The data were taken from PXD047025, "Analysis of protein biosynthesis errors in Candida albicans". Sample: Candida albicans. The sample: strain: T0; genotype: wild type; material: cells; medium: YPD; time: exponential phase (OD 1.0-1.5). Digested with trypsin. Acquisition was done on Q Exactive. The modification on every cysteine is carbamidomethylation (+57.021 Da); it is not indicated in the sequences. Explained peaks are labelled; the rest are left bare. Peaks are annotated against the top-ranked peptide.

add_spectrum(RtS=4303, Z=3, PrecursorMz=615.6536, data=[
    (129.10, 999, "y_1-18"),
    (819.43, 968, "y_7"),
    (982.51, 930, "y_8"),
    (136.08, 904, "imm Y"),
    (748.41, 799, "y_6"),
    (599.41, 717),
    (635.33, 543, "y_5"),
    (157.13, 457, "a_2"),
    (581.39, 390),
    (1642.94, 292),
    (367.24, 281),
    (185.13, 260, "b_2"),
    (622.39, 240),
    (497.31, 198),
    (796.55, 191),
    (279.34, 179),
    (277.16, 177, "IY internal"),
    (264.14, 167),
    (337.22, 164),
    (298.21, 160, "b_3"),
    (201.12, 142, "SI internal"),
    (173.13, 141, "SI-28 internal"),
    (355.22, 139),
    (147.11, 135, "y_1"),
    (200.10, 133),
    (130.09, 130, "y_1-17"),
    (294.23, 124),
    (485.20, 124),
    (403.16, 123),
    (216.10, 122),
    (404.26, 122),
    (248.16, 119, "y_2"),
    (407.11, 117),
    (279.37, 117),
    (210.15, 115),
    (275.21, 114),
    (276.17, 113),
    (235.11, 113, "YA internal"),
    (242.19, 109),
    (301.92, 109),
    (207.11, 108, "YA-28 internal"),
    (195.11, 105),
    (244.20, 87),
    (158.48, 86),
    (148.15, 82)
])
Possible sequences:
* AIIYSDSIYAINCLTK [0.99]
Chemical formula: C83H133N19O26S
Calculated mass: 1843.9390 Da
Mass error: -0.0 ppm
Intensity explained: 59%
Bond coverage: 8 of 15
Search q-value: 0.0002
From protein: Ribonuclease H (CAALFM_C602880WA, A0A1D8PQ03)
Residues: 131-146
Taxon: Candida albicans
Measured neutral mass: 1843.939 Da